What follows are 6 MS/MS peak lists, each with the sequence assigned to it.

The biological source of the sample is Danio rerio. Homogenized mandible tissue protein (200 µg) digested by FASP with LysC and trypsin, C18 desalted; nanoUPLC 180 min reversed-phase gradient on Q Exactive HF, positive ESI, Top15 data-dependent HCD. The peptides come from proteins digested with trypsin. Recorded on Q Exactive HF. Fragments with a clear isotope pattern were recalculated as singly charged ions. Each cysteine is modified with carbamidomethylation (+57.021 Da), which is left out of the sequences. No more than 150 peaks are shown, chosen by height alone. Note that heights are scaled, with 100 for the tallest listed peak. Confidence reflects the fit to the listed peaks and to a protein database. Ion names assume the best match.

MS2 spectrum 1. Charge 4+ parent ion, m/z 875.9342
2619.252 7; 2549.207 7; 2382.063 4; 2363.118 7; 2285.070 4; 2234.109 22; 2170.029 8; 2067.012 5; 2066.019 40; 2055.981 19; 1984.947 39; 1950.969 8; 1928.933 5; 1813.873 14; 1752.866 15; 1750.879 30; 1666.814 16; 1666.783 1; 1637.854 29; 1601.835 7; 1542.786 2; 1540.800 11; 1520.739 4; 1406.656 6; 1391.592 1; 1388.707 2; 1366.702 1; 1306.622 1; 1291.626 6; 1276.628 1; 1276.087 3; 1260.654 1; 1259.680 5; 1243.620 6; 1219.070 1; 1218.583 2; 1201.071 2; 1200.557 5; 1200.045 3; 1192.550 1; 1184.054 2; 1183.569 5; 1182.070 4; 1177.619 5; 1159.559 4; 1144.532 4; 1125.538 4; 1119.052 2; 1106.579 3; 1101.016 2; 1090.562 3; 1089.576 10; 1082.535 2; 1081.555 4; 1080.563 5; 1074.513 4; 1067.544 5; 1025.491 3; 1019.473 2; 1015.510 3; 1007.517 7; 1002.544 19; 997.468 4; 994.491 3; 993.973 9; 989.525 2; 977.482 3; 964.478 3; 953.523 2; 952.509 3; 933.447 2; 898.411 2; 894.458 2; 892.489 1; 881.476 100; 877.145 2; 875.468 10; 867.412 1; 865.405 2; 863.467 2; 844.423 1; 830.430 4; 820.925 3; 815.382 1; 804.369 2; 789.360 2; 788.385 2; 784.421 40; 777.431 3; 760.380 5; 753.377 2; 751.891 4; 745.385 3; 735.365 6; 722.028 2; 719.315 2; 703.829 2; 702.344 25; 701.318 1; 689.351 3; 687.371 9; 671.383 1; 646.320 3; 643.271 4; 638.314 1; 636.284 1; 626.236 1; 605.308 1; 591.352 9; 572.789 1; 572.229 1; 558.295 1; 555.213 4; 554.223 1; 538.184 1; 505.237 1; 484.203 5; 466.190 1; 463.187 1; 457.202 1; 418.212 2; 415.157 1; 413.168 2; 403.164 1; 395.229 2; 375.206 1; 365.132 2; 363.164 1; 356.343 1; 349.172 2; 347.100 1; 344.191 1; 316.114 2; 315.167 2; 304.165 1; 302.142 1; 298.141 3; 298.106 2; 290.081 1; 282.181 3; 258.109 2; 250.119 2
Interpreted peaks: 349.172 y(3), 687.371 y(6), 344.191 y(6)++, 784.421 y(7), 881.476 y(8), 952.509 y(9), 1067.544 y(10), 1089.576 b(10), 751.891 b(13)++, 1601.835 b(14), 894.458 b(15)++, 1950.969 b(16), 2066.019 b(17), 689.351 b(17)+++, 2234.109 b(19), 745.385 b(19)+++, 2363.118 b(20), 1182.070 b(20)++, 788.385 b(20)+++, 2549.207 b(22), 863.467 y(8)-H2O, 282.181 b(3)-H2O, 258.109 internal ADA, 298.106 internal EAD-H2O, 298.141 internal PAE, 315.167 internal SVQ, 316.114 internal EAD, 413.168 internal DPAE, 484.203 internal PAEAD, 638.314 internal PPQISD, 2067.012 b(17) 13C
Call: ISVQEALNHPYIHVWYDPAEADAPPPQISDK (prob. 0.90)

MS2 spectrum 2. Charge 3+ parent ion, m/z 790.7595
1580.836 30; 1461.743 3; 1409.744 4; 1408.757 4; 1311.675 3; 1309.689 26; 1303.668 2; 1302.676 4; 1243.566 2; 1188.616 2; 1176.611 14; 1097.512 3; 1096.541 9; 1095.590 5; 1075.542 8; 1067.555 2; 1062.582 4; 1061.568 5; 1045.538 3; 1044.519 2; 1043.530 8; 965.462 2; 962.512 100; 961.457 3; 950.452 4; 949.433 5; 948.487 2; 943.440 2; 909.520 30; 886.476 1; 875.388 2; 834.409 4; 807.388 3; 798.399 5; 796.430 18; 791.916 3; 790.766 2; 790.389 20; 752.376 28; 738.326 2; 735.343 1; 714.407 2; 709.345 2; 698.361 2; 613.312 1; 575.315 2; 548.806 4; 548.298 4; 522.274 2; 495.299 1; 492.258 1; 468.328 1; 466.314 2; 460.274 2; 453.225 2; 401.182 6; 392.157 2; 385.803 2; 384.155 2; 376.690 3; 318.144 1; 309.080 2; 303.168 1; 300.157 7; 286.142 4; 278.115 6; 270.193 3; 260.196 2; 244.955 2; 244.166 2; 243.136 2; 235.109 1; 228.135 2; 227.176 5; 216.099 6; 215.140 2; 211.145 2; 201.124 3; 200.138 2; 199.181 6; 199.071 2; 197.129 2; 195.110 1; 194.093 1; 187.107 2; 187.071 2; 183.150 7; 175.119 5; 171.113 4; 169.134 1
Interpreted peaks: 175.119 y(1), 492.258 y(4), 752.376 y(6), 376.690 y(6)++, 962.512 y(8), 1061.568 y(9), 1176.611 y(10), 1461.743 y(12), 270.193 b(2), 466.314 b(4), 796.430 b(7), 909.520 b(8), 1095.590 b(9), 548.298 b(9)++, 1309.689 b(11), 1408.757 b(12), 735.343 y(6)-NH3, 169.134 internal PV-CO, 183.150 internal IP-CO, 187.107 internal VS, 197.129 internal PV, 211.145 internal IP, 216.099 internal SQ, 401.182 internal WVD
Call: RIPVSQDIWVDVPLPYSMVR (prob. 0.99)

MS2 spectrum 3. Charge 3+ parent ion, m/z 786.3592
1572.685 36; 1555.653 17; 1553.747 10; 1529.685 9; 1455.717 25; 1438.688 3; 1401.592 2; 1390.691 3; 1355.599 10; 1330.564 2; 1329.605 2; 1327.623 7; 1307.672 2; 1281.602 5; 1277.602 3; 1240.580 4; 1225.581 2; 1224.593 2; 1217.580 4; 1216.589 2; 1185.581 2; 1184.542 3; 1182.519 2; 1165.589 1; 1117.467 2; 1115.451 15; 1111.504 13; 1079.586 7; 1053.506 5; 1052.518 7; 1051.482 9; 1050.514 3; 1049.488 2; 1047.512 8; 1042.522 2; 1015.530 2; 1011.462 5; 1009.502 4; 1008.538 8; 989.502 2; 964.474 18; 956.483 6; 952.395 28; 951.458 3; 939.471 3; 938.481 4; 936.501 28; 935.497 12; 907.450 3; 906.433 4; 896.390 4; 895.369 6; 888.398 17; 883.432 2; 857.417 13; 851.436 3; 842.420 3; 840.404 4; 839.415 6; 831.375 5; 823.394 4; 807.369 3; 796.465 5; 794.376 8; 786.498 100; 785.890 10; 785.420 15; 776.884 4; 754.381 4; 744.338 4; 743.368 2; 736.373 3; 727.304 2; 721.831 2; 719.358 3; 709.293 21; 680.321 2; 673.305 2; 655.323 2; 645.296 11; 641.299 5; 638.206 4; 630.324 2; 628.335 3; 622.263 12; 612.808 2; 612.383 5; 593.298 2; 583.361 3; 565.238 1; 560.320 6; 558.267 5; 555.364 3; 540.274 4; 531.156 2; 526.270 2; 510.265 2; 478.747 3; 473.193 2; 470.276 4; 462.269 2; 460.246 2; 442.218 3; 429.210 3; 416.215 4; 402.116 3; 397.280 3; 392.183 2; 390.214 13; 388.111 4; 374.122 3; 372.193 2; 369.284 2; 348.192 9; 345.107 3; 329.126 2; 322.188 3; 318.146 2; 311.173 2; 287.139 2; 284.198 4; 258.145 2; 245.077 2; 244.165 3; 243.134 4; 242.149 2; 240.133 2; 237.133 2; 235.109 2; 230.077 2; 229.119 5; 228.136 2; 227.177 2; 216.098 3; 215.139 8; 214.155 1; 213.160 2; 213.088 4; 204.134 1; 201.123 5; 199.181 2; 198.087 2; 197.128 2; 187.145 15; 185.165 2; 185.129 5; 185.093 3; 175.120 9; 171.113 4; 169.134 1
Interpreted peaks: 175.120 y(1), 565.238 y(4), 622.263 y(5), 709.293 y(6), 895.369 y(7), 952.395 y(8), 1115.451 y(9), 1330.564 y(11), 1401.592 y(12), 807.369 y(14)++, 215.139 b(2), 416.215 b(4), 673.305 b(6), 744.338 b(7), 857.417 b(8), 956.483 b(9), 287.139 y(2)-NH3, 558.267 y(5)-CH4SO, 645.296 y(6)-CH4SO, 831.375 y(7)-CH4SO, 888.398 y(8)-CH4SO, 197.128 b(2)-H2O, 311.173 b(3)-H2O, 727.304 b(7)-NH3, 839.415 b(8)-H2O, 840.404 b(8)-NH3, 938.481 b(9)-H2O, 939.471 b(9)-NH3, 1009.502 b(10)-H2O, 1224.593 b(12)-H2O, 1225.581 b(12)-NH3, 187.145 a(2), 240.133 internal VAS-H2O, 258.145 internal VAS, 284.198 internal ALV, 329.126 internal PCA
Call: LTNSPCALVASQYGWSGNM(+15.99)ER (prob. 0.99)

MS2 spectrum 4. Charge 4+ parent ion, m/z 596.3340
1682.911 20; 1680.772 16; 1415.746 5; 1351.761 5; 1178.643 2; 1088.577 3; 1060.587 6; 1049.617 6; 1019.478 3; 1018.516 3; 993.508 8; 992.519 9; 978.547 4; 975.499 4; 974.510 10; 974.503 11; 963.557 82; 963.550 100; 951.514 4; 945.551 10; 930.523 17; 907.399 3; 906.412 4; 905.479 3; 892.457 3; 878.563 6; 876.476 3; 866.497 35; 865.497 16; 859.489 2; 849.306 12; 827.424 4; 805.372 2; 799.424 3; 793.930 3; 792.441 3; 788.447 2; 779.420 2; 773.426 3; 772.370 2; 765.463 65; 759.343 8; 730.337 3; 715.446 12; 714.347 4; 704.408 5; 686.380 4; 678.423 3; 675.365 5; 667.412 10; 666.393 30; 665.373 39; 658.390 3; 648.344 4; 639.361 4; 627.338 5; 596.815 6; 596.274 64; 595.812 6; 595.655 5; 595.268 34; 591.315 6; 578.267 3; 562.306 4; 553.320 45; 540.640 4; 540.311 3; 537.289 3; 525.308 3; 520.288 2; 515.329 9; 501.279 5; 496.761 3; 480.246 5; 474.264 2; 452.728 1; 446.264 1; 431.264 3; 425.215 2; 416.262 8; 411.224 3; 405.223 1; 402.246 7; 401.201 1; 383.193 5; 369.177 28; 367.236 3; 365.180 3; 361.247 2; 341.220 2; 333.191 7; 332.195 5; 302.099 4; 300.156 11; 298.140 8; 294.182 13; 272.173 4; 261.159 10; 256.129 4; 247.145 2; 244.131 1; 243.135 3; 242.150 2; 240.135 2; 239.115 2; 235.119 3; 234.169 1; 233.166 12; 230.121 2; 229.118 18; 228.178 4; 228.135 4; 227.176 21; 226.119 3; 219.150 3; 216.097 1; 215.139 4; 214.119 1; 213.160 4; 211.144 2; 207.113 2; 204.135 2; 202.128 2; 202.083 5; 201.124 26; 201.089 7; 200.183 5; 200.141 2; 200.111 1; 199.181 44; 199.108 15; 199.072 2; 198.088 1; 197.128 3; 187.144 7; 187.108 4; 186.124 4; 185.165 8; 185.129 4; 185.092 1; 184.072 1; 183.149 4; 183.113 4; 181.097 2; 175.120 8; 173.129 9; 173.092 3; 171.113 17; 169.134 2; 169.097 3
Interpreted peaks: 261.159 y(2), 332.195 y(3), 431.264 y(4), 665.373 y(6), 333.191 y(6)++, 865.497 y(8), 1049.617 y(10), 525.308 y(10)++, 1178.643 y(11), 639.361 y(12)++, 169.097 b(2), 520.288 b(5), 591.315 b(6), 704.408 b(7), 905.479 b(9), 992.519 b(10), 496.761 b(10)++, 859.489 b(17)++, 244.131 y(2)-NH3, 648.344 y(6)-NH3, 773.426 b(8)-H2O, 974.503 b(10)-H2O, 1088.577 b(11)-NH3, 793.930 b(16)-H2O++, 975.499 b(10)-H2O 13C
Call: APLHTALSNSIVEAISIPHVANK (prob. 0.90)

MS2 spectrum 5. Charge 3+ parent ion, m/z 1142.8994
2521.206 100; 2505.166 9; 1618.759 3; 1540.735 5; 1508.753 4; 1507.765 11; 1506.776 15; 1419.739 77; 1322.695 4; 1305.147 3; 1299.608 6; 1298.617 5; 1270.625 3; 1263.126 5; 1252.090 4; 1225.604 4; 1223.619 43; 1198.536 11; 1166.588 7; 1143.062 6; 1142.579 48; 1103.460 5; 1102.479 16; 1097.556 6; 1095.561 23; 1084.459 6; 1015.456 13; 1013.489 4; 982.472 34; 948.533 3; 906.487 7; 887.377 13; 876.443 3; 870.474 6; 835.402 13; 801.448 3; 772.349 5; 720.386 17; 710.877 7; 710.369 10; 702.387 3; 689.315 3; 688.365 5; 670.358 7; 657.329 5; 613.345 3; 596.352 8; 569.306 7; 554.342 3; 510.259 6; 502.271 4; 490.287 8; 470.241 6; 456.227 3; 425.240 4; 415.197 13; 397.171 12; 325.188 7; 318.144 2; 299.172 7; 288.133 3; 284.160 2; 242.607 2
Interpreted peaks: 490.287 y(4), 720.386 y(6), 835.402 y(7), 982.472 y(8), 1095.561 y(9), 1166.588 y(10), 1223.619 y(11), 1322.695 y(12), 1419.739 y(13), 710.369 y(13)++, 1506.776 y(14), 2521.206 y(23), 906.487 b(9), 1252.090 y(23)-H2O++, 288.133 b(3)-H2O, 688.365 b(7)-H2O, 801.448 b(8)-H2O, 284.160 internal SPV, 325.188 internal PVGA, 397.171 internal PPSD, 510.259 internal PPSDI, 657.329 internal PPSDIF, 710.877 y(13)++ 13C
Call: FASVSITLSPPSDIFDDQSPVGAIFDTETLEK (prob. 0.90)

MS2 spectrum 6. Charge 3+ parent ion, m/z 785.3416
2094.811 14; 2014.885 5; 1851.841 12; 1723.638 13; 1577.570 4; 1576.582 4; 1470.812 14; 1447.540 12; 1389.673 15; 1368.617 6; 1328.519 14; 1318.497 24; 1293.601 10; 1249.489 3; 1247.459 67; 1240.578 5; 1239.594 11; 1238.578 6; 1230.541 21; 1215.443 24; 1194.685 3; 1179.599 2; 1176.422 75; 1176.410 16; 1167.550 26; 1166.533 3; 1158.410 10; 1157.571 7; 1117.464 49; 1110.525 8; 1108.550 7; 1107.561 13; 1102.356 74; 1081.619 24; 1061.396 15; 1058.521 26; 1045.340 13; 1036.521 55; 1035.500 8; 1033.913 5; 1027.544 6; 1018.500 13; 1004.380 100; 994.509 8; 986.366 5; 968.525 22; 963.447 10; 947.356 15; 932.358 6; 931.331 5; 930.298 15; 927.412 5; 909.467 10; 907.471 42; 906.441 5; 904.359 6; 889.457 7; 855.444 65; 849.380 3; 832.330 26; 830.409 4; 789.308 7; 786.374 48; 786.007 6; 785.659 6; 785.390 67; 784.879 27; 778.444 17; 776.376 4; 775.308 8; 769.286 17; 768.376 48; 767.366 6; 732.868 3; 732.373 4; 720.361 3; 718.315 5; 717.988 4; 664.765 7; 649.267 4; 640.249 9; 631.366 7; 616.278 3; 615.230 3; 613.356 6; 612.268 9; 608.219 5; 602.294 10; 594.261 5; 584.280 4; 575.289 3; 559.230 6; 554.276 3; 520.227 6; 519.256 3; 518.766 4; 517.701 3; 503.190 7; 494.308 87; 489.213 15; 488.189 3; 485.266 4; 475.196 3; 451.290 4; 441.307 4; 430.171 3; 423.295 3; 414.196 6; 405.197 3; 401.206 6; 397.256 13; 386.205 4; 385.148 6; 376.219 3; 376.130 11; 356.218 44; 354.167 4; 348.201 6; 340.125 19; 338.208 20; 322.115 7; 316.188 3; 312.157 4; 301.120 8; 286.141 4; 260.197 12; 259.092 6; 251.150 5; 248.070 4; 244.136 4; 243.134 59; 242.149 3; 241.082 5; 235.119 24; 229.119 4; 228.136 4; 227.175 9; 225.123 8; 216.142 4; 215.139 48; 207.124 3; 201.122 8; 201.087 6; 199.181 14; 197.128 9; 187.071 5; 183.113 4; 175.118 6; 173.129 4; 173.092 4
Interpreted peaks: 260.197 y(2), 397.256 y(3), 494.308 y(4), 631.366 y(5), 316.188 y(5)++, 778.444 y(6), 907.471 y(7), 1036.521 y(8), 518.766 y(8)++, 1107.561 y(9), 554.276 y(9)++, 1293.601 y(11), 1851.841 y(15), 2014.885 y(16), 717.988 y(17)+++, 340.125 b(3), 503.190 b(4), 640.249 b(5), 769.286 b(6), 385.148 b(6)++, 932.358 b(7), 1061.396 b(8), 1176.422 b(9), 1247.459 b(10), 1318.497 b(11), 1447.540 b(12), 1576.582 b(13), 1723.638 b(14), 2094.811 b(17), 889.457 y(7)-H2O, 1018.500 y(8)-H2O, 849.380 y(14)-NH3++, 322.115 b(3)-H2O, 1158.410 b(9)-H2O, 615.230 b(10)-H2O++, 475.196 a(4), 904.359 a(7), 348.201 internal PHI, 430.171 internal YHE
Call: SDHYHEYEDAAEEFHPHIK (prob. 0.99)